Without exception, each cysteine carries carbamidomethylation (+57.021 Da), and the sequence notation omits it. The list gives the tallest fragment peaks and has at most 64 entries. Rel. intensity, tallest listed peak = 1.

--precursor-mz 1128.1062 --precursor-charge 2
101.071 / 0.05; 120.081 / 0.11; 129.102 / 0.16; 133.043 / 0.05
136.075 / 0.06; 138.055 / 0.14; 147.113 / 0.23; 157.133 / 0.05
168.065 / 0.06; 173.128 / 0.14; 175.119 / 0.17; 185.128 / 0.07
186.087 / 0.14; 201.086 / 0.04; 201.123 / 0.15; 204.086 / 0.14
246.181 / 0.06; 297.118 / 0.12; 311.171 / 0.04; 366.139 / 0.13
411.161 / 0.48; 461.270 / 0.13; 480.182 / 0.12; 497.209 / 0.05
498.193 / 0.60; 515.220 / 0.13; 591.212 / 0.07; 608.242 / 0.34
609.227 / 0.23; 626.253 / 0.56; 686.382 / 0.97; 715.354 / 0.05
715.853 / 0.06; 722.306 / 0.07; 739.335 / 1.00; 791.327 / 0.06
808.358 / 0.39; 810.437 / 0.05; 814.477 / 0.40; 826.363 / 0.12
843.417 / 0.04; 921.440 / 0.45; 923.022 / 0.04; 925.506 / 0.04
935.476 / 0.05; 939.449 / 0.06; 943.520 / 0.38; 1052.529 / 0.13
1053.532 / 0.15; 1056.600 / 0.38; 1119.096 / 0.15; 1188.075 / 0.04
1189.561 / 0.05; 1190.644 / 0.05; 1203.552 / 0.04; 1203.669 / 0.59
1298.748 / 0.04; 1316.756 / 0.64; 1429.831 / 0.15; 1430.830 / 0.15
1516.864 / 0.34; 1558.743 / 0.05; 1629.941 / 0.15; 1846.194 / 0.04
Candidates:
1. [-17.0265]-QNANSQLSILFIEKPQGGTVK (0.99)
Modifications: cyclisation to pyroglutamate on the N-terminus
Molecular formula: C100H163N27O32
Intensity explained: 85%
Cleavages seen: 15 of 20
From protein: Myosin-binding protein C, slow-type (MYBPC1, Q00872)
Organism: Homo sapiens
Order not fixed by the main ion series: Q1-A3, P15-Q16, G17-T19
Fragment annotation:
b7: 739.335
y7: 686.382
y12: 1316.756
b5: 498.193
y11: 1203.669
b6: 626.253
b4: 411.161
b9-H2O: 921.440
y8: 814.477
b8-H2O: 808.358
y9: 943.520
y10: 1056.600
y14: 1516.864
b6-H2O: 608.242
y1: 147.113
b6-NH3: 609.227
y1-H2O: 129.102
p-H2O++: 1119.096
y13 M+1: 1430.830
y13: 1429.831
int. LS: 201.123
y15: 1629.941
b10 M+1: 1053.532
int. LS-CO: 173.128
int. NA: 186.087
b10: 1052.529
y5: 461.270
b5-H2O: 480.182
b3: 297.118
b8: 826.363
imm. F: 120.081
b7-NH3: 722.306
y2: 246.181
b9: 939.449
imm. Q: 101.071
y17++: 923.022
y12-H2O: 1298.748
y9-H2O: 925.506

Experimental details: The sample was sourced from Homo sapiens. Recorded for this sample: method: strong cation exchange fractionation; extract: strong cation exchange peptide fraction; fraction: SCX fraction 5. enzyme=trypsin. Fragmented by HCD.